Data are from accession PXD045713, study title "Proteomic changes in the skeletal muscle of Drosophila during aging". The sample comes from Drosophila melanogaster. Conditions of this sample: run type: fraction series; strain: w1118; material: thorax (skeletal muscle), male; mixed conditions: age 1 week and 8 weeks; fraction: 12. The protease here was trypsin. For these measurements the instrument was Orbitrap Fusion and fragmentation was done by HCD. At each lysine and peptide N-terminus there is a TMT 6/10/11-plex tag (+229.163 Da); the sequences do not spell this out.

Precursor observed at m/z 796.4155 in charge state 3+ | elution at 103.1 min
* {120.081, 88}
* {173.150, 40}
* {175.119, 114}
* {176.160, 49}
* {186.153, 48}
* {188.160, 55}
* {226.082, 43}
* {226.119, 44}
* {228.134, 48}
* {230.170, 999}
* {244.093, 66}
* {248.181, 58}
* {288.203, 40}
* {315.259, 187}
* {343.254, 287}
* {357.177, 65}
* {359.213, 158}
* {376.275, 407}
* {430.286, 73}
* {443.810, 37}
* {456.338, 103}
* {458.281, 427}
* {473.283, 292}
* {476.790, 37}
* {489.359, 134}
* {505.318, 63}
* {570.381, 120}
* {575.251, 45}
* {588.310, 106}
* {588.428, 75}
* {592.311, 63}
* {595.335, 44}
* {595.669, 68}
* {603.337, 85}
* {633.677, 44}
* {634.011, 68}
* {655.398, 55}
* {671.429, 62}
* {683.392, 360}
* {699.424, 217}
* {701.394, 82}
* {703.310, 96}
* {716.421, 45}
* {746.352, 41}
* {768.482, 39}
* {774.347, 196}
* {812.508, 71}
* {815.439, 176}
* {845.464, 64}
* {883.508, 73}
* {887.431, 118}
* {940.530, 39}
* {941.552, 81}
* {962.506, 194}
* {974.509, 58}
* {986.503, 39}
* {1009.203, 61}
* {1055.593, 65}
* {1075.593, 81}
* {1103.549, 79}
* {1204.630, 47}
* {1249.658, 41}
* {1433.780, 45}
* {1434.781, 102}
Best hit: EVPQLSGNEELFNLDGQIR, probability 99%
Precursor mass error: -3.5 ppm; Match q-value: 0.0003; Protein: Lipid droplet-associated hydrolase (sturkopf, Q9W0H3); Location: 79-97; Observed mass: 2386.225 Da
Fragment annotation:
230.17  cleaved tag
458.28  b2
683.39  b4
473.28  y4
962.51  y8
815.44  y7
359.21  b1
175.12  y1
588.31  y5
120.08  imm(F)
701.39  y6
1075.59  y9
430.29  a2
883.51  b6
655.40  a4
1204.63  y10
288.20  y2
940.53  b7